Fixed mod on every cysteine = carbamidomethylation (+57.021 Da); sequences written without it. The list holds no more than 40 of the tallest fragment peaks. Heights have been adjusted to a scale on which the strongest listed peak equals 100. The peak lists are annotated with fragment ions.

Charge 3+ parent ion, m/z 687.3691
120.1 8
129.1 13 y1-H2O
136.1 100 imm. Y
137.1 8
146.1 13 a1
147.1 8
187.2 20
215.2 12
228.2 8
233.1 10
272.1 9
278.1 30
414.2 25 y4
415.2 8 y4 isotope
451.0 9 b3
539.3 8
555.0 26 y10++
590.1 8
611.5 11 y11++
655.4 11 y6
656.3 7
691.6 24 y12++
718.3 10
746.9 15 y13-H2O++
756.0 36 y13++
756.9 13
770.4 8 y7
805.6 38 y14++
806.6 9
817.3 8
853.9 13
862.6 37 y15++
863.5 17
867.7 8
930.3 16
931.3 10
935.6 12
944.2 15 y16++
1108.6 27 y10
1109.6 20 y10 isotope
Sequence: (+42.01)-MYNVECIPIKDIKPGLK [0.99]
Modified residues: acetylation on the N-terminus
Chemical formula: C93H154N22O26S2
Precursor error: +0.4 ppm
Explained intensity: 63%
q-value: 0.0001
Protein: SOSS complex subunit B homolog (CG5181, Q9VM17)
Species: Drosophila melanogaster
Precursor neutral mass: 2059.085 Da
Stretches of unproven order: P8-K10, I12-K13, P14-K17

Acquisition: Organisms in this study: Drosophila melanogaster and Homo sapiens. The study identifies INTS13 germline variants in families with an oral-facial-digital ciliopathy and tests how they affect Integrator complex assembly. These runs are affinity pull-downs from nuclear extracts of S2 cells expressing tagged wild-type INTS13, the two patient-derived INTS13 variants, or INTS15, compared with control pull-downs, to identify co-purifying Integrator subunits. Nuclear extracts, anti-FLAG agarose immunoprecipitation, S-Trap digestion with trypsin; nanoLC-MS/MS on C18 PepMap column, Orbitrap Fusion, positive mode top-speed DDA with ion-trap CID MS/MS, label free. Experimental condition: strain: S2. Proteins were proteolysed with trypsin. Tandem mass spectra were obtained on Orbitrap Fusion. Fragments were measured at unit resolution, so match them within 0.5 m/z.